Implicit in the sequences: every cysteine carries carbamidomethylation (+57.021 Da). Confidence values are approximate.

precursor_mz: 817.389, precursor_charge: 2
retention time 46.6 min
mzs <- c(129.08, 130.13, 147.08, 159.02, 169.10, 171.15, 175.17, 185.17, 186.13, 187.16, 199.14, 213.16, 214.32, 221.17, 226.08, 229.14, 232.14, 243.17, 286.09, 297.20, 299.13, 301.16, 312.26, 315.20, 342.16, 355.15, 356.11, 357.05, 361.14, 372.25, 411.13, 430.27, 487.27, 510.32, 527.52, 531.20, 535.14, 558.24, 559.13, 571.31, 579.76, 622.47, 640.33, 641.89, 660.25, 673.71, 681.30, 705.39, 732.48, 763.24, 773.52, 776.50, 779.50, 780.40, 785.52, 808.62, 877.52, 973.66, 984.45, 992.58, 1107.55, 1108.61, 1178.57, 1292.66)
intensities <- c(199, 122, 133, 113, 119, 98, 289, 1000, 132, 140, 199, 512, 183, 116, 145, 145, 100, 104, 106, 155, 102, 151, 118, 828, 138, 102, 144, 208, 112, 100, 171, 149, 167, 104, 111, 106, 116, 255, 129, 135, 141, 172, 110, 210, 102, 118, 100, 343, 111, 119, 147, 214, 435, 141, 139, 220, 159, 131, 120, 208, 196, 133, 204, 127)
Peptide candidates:
1. VLENADDTAFAGDPAK (confidence 99%)
Elemental formula: C70H108N18O27
Calculated mass: 1632.7631 Da
Intensity explained: 47%
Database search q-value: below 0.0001
Source protein: Short-chain dehydrogenase/reductase SDR (MSMEI_3370, I7FM94)
Position in protein: 215-230
Taxon: Mycolicibacterium smegmatis
Neutral mass: 1632.763 Da
Order not fixed by the main ion series: V1-L2, P14-A15
Matched peaks:
| m/z | ion |
|---|---|
| 147.08 | y1 |
| 315.20 | y3 |
| 430.27 | y4 |
| 487.27 | y5 |
| 558.24 | y6 |
| 705.39 | y7 |
| 776.50 | y8 |
| 877.52 | y9 |
| 992.58 | y10 |
| 1107.55 | y11 |
| 1178.57 | y12 |
| 1292.66 | y13 |
| 213.16 | b2 |
| 342.16 | b3 |
| 129.08 | y1-H2O |
| 297.20 | y3-H2O |
| 510.32 | b5-NH3 |
| 185.17 | a2 |
| 808.62 | parent-H2O++ |
| 1108.61 | y11 iso1 |

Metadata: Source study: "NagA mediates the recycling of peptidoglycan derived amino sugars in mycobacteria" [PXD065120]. organism=Mycolicibacterium smegmatis. The sample: material: whole cells; medium: Middlebrook 7H9; time: mid-exponential phase (OD600 0.8); genotype: nagA deletion mutant. Proteins were cut into peptides with trypsin. Instrument = Orbitrap Fusion. Fragment tolerance: 0.5 m/z.